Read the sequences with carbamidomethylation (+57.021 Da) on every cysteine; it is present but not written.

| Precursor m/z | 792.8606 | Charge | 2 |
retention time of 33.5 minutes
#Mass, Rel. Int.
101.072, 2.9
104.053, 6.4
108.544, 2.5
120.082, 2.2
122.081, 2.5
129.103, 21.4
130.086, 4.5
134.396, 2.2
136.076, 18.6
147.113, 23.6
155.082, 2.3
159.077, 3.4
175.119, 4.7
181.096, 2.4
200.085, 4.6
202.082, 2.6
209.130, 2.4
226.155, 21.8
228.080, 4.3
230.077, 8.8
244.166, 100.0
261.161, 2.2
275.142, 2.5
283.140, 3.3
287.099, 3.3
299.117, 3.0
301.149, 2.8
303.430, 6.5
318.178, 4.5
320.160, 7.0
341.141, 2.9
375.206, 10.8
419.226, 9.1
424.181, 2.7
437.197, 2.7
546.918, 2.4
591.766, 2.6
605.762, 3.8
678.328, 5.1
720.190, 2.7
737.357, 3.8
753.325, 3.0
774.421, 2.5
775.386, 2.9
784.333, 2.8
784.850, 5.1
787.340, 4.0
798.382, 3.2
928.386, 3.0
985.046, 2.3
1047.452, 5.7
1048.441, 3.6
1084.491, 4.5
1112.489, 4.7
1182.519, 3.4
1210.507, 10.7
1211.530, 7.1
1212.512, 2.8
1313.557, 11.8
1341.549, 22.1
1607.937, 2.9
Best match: NDGSQERPYYMPK (confidence 99%)
PTMs: none
Molecular formula: C68H101N19O23S
Calculated mass: 1583.7038 Da
Precursor mass error: +1.8 ppm
Bonds covered: 7 of 12
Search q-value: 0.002
Neutral mass: 1583.707 Da
Assignments:
  101.072 Q immonium
  104.053 M immonium
  129.103 y1-H2O
  130.086 y1-NH3
  136.076 Y immonium
  147.113 y1
  202.082 a2
  226.155 y2-H2O
  230.077 b2
  244.166 y2
  287.099 b3
  375.206 y3
  605.762 b10++
  678.328 y11++
  784.333 parent-NH3++
  787.340 b7
  798.382 y6
  1047.452 b9
  1182.519 a10
  1210.507 b10
  1313.557 a11
  1341.549 b11

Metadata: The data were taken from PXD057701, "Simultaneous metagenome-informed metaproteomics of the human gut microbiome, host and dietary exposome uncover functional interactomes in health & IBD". The study covers Homo sapiens and Mus musculus. The proteins had been digested by trypsin. Fragmentation = HCD.